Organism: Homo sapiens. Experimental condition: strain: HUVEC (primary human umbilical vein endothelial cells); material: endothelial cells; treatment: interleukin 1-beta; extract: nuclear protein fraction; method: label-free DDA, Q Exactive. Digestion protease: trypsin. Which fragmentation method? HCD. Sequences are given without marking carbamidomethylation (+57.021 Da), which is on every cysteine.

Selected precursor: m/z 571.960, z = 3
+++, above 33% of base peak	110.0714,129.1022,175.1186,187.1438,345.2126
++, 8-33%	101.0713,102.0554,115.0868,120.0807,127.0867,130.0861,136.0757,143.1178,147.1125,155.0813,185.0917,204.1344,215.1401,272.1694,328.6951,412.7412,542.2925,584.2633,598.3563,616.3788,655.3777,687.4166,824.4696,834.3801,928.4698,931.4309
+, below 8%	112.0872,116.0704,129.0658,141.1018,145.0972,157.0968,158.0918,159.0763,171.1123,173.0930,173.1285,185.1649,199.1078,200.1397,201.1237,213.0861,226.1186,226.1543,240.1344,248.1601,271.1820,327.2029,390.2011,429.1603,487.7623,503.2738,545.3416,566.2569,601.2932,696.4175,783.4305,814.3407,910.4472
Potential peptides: {"KPSQTLQPSEDLADGK": "99%"}
Modified residues: none | Monoisotopic mass: 1712.8581 Da | Matched intensity: 27% | Cleavages seen: 10 of 15 | Protein match: PR domain zinc finger protein 2 (PRDM2, Q13029) | Position in protein: 419-434 | Organism: Homo sapiens | Neutral mass: 1712.858 Da | Residues the ladder does not order: K1-P2, Q4-T5, S9-D11, A13-D14
Matched peaks: {"y1 +K": 147.1125, "y2 +G": 204.1344, "y4 +AD": 390.2011, "y5 +L": 503.2738, "y8 +SED": 834.3801, "y9 +P": 931.4309, "b2 +KP": 226.1543, "b3++ +S": 157.0968, "b5 +QT": 542.2925, "b6 +L": 655.3777, "b7 +Q": 783.4305, "y1-H2O": 129.1022, "y1-NH3": 130.0861, "y6-NH3": 601.2932, "Imm-Q": 101.0713, "Imm-E": 102.0554}